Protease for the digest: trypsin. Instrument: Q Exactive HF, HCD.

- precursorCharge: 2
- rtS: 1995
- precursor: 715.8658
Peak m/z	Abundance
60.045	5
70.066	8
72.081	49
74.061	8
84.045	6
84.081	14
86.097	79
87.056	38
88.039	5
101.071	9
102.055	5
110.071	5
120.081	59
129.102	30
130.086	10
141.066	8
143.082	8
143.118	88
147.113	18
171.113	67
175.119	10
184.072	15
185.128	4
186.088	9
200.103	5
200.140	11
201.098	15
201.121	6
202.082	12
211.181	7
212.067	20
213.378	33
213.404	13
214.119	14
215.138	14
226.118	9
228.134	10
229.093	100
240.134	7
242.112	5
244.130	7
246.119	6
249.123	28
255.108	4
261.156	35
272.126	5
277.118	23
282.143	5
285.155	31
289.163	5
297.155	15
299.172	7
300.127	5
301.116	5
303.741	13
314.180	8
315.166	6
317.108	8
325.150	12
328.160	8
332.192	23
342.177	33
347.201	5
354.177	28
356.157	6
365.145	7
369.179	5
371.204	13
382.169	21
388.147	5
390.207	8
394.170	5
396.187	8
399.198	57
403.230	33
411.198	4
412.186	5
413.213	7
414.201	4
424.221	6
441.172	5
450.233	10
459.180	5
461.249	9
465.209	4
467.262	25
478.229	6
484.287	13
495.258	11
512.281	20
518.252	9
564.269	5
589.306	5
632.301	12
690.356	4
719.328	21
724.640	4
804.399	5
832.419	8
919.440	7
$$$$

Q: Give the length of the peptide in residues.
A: Its length is 14 residues.

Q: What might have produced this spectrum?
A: AVNNISLSNDAANK
Probability correct: 99%

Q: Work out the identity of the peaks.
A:
60.05  imm(S)
72.08  imm(V)
84.08  imm(K-17)
86.10  imm(L/I)
87.06  imm(N)
88.04  imm(D)
129.10  y_1-18
130.09  y_1-17
143.12  a_2
147.11  y_1
171.11  b_2
244.13  y_2-17
261.16  y_2
285.16  b_3
301.12  int NDA
314.18  y_3-18
315.17  y_3-17
317.11  int SND
328.16  int VNN
332.19  y_3
342.18  int NNI
371.20  a_4
382.17  b_4-17
388.15  int SNDA
399.20  b_4
403.23  y_4
484.29  a_5
495.26  b_5-17
512.28  b_5
518.25  y_5
632.30  y_6
719.33  y_7
832.42  y_8
919.44  y_9

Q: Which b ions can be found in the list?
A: b2, b3, b4 and b5.

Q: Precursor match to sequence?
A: The m/z calculates to 715.8653, so the error is +0.6 ppm.

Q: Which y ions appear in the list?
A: y1, y2, y3, y4, y5, y6, y7, y8 and y9.